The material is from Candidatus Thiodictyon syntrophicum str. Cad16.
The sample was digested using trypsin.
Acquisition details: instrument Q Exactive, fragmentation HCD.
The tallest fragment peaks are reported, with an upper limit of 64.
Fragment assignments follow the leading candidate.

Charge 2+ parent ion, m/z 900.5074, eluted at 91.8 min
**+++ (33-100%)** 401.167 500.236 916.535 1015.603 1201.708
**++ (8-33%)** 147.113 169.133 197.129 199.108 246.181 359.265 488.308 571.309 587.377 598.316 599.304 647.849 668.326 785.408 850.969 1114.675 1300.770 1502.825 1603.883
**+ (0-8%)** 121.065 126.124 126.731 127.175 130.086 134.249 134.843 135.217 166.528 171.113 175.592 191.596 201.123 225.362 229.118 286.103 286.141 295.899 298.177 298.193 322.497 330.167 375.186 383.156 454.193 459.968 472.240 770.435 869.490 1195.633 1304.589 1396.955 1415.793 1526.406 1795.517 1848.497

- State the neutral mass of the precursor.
  Using (m/z − 1.00728) × 2, the mass is 1799.000 Da.

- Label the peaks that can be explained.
  1201.708 (y11), 401.167 (PTSD internal), 500.236 (b5), 1015.603 (y9), 916.535 (y8), 1300.770 (y12), 1603.883 (y15), 850.969 (y16++), 668.326 (b7-H2O), 199.108 (PT internal), 1502.825 (y14), 1114.675 (y10), 197.129 (b2), 488.308 (y4), 169.133 (a2), 571.309 (a6), 785.408 (b8), 359.265 (y3), 147.113 (y1), 599.304 (b6), 246.181 (y2), 587.377 (y5), 229.118 (DL internal), 472.240 (a5), 1415.793 (y13), 330.167 (DLT internal), 298.177 (b3), 286.141 (PTS internal), 201.123 (TV internal), 130.086 (y1-NH3), 171.113 (PT-CO internal)

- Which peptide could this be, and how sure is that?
  1. VPTSDVSVVDLTVELVK 0.99